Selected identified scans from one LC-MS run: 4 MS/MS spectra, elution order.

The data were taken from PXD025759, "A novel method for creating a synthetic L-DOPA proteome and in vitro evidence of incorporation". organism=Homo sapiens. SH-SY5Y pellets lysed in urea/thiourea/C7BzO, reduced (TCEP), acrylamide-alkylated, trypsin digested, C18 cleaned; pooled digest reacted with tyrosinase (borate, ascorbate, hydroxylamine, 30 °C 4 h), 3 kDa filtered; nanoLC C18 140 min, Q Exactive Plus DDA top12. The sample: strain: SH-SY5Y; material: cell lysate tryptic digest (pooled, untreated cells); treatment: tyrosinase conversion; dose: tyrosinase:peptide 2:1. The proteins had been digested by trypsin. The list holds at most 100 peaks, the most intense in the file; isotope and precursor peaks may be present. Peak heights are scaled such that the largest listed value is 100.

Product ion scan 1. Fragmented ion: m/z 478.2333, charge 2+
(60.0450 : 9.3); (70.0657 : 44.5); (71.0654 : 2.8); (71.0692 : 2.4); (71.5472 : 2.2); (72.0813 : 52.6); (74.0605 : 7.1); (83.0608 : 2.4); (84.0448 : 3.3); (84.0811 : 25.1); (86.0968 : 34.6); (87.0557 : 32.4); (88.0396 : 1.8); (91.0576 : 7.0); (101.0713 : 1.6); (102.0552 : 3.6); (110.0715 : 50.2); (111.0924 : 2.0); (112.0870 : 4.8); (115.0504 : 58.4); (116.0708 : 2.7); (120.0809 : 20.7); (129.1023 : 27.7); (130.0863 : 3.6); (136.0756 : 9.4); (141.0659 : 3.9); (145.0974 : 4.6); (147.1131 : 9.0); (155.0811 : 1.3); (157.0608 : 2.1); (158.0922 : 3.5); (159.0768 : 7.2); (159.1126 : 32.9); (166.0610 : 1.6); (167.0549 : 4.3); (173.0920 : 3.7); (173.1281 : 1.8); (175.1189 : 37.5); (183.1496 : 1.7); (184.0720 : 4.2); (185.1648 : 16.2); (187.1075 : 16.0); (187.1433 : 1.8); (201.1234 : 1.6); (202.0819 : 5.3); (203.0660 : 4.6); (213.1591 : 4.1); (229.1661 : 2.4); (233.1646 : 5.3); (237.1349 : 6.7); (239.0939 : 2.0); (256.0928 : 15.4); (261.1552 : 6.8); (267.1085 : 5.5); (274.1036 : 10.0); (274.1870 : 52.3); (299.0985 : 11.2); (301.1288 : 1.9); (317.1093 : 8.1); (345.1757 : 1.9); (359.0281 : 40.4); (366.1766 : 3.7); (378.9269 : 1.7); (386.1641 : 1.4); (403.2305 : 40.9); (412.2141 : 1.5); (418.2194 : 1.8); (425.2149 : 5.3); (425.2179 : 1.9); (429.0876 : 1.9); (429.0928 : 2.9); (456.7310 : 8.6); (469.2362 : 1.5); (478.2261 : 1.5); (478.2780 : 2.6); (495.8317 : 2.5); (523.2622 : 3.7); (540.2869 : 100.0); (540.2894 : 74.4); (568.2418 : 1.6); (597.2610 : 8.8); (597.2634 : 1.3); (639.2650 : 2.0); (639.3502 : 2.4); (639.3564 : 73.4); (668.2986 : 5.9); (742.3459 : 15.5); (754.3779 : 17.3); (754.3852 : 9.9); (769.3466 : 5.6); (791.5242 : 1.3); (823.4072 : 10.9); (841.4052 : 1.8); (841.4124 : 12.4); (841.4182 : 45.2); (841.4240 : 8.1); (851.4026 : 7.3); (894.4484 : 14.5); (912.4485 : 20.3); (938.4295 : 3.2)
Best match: [+43.0058]-ASDVHEVR
Chance of being right: 90%
Chemical formula: C38H62N14O15 | Bond coverage: 7 of 7 | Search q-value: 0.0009 | Precursor neutral mass: 954.452 Da | Order not fixed by the main ion series: none
Fragment annotation: 60.0450 -> imm(S), 72.0813 -> imm(V), 84.0448 -> imm(E-H2O), 87.0557 -> a(1), 88.0396 -> imm(D), 102.0552 -> imm(E), 110.0715 -> imm(H), 112.0870 -> imm(R-NH3), 115.0504 -> b(1), 158.0922 -> y(1)-NH3, 175.1189 -> y(1), 184.0720 -> b(2)-H2O, 202.0819 -> b(2), 203.0660 -> internal SD, 237.1349 -> internal VH, 267.1085 -> internal HE, 274.1870 -> y(2), 299.0985 -> b(3)-H2O, 317.1093 -> b(3), 366.1766 -> internal VHE, 403.2305 -> y(3), 523.2622 -> y(4)-NH3, 540.2894 -> y(4), 639.3564 -> y(5), 754.3852 -> y(6), 823.4072 -> y(7)-H2O, 841.4182 -> y(7)

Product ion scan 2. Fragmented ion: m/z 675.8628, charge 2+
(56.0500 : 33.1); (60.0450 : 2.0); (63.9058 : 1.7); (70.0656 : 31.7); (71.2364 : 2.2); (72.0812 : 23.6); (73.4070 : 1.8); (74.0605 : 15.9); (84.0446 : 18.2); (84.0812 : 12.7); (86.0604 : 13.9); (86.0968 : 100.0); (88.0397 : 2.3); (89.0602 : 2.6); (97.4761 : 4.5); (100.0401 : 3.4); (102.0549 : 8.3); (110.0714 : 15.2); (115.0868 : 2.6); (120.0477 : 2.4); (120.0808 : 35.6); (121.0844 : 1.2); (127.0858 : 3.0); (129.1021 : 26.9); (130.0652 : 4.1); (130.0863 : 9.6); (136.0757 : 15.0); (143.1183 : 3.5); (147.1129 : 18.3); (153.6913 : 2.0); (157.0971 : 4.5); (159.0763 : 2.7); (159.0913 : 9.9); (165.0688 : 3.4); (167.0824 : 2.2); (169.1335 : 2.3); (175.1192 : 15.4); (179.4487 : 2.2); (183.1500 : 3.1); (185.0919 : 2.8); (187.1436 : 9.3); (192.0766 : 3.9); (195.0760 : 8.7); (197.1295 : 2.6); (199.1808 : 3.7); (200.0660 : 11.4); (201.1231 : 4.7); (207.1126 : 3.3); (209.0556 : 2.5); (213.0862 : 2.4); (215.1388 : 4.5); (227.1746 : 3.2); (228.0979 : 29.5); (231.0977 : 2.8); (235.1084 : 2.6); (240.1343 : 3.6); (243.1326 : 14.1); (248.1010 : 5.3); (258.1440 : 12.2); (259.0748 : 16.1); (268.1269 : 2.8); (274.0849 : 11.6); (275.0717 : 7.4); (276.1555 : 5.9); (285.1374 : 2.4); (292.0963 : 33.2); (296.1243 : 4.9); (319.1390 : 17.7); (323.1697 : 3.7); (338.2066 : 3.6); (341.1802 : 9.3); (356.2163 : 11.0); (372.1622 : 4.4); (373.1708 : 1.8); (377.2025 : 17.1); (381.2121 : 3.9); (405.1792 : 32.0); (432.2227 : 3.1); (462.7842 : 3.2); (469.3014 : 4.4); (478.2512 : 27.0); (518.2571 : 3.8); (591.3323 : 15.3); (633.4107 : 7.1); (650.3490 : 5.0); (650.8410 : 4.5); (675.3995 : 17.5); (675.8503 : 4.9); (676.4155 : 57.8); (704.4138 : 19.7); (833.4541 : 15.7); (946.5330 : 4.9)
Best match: M[+31.9898]QLLEIITTEK
Chance of being right: 85%
Competing matches: none of these - 15%
Chemical formula: C58H103N13O21S | Bond coverage: 9 of 10 | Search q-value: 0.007 | Precursor neutral mass: 1349.711 Da | Order not fixed by the main ion series: M1-Q2
Fragment annotation: 74.0605 -> imm(T), 84.0446 -> imm(E-H2O), 84.0812 -> imm(K-NH3), 86.0968 -> imm(L/I), 102.0549 -> imm(E), 129.1021 -> y(1)-H2O, 130.0863 -> y(1)-NH3, 147.1129 -> y(1), 258.1440 -> y(2)-H2O, 274.0849 -> b(2)-H2O, 275.0717 -> b(2)-NH3, 276.1555 -> y(2), 292.0963 -> b(2), 338.2066 -> internal LLE-H2O, 356.2163 -> internal LLE, 377.2025 -> y(3), 405.1792 -> b(3), 469.3014 -> internal LLEI, 478.2512 -> y(4), 518.2571 -> b(4), 591.3323 -> y(5), 704.4138 -> y(6), 833.4541 -> y(7), 946.5330 -> y(8)

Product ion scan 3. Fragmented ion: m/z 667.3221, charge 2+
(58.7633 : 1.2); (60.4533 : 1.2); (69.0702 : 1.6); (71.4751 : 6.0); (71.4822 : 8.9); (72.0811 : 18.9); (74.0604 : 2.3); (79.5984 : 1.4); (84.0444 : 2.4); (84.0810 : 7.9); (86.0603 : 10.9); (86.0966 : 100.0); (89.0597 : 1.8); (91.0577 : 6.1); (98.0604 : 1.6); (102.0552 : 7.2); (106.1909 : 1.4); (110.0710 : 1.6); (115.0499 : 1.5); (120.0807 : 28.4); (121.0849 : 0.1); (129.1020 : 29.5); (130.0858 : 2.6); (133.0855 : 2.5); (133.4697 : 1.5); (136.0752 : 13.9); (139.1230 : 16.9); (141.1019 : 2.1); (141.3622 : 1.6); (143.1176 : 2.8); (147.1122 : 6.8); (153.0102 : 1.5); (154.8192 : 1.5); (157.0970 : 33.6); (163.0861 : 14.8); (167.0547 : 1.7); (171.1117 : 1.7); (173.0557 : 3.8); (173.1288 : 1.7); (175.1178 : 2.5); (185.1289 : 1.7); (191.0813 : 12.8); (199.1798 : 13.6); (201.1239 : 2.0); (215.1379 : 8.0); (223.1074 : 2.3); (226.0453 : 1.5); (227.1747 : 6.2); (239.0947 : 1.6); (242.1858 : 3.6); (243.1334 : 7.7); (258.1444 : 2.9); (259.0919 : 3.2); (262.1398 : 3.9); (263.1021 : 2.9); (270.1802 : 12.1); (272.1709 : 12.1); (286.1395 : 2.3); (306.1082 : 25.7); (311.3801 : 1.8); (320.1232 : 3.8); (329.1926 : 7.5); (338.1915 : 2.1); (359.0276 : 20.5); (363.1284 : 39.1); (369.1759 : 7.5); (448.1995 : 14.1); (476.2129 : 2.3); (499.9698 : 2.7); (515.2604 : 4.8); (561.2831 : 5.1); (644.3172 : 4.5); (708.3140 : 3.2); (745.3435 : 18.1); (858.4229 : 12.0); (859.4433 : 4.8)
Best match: [+43.0058]-FDGILTEGEGPR
Chance of being right: 90%
Chemical formula: C57H88N16O21 | Bond coverage: 9 of 11 | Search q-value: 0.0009 | Precursor neutral mass: 1332.630 Da | Order not fixed by the main ion series: T6-E7, G8-E9
Fragment annotation: 74.0604 -> imm(T), 84.0444 -> imm(E-H2O), 86.0966 -> imm(L/I), 102.0552 -> imm(E), 120.0807 -> imm(F), 121.0849 -> imm(F) M+1, 143.1176 -> internal GI-CO, 163.0861 -> a(1), 171.1117 -> internal GI, 173.0557 -> internal DG, 175.1178 -> y(1), 191.0813 -> b(1), 199.1798 -> internal IL-CO, 215.1379 -> internal LT, 227.1747 -> internal IL, 272.1709 -> y(2), 286.1395 -> internal DGI, 306.1082 -> b(2), 329.1926 -> y(3), 363.1284 -> b(3), 476.2129 -> b(4), 515.2604 -> y(5), 745.3435 -> y(7), 858.4229 -> y(8)

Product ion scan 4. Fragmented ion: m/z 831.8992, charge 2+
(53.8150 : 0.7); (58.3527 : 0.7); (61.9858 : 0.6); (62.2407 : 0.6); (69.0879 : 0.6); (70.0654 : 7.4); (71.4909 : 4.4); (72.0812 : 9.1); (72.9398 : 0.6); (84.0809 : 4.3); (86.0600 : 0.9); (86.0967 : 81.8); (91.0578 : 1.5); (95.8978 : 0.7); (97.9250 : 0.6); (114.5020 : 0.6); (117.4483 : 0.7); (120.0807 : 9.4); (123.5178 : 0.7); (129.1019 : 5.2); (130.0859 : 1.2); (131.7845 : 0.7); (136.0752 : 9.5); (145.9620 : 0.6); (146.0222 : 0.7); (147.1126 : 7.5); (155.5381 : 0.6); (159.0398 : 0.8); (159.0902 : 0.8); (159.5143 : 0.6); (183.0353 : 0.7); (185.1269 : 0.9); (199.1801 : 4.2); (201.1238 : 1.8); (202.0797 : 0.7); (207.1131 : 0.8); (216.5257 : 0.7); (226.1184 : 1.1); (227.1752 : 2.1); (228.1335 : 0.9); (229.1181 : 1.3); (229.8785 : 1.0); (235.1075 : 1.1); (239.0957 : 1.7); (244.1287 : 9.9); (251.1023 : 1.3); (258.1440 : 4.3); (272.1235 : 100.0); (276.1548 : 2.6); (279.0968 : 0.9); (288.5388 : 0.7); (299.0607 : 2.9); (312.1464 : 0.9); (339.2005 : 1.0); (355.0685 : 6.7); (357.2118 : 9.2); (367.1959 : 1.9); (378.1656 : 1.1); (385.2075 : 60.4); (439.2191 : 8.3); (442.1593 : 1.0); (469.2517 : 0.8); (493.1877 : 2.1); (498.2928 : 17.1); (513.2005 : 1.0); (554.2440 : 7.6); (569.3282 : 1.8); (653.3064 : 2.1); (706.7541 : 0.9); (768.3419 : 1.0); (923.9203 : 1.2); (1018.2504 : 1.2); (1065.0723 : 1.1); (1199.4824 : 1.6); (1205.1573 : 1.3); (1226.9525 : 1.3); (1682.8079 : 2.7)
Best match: [+43.0058]-DLLIAYYDVDYEK
Chance of being right: 90%
Chemical formula: C77H111N15O26 | Bond coverage: 11 of 12 | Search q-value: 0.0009 | Precursor neutral mass: 1661.784 Da | Order not fixed by the main ion series: none
Fragment annotation: 72.0812 -> imm(V), 84.0809 -> imm(K-NH3), 86.0967 -> imm(L/I), 129.1019 -> y(1)-H2O, 130.0859 -> y(1)-NH3, 136.0752 -> imm(Y), 147.1126 -> y(1), 159.0398 -> b(1), 185.1269 -> internal IA, 199.1801 -> internal LL-CO, 207.1131 -> internal AY-CO, 227.1752 -> internal LL, 235.1075 -> internal AY, 244.1287 -> a(2), 251.1023 -> internal YD-CO, 258.1440 -> y(2)-H2O, 272.1235 -> b(2), 276.1548 -> y(2), 279.0968 -> internal YD, 357.2118 -> a(3), 367.1959 -> b(3)-H2O, 378.1656 -> internal YDV, 385.2075 -> b(3), 439.2191 -> y(3), 442.1593 -> internal YYD, 498.2928 -> b(4), 513.2005 -> internal AYYD, 554.2440 -> y(4), 569.3282 -> b(5), 653.3064 -> y(5), 768.3419 -> y(6)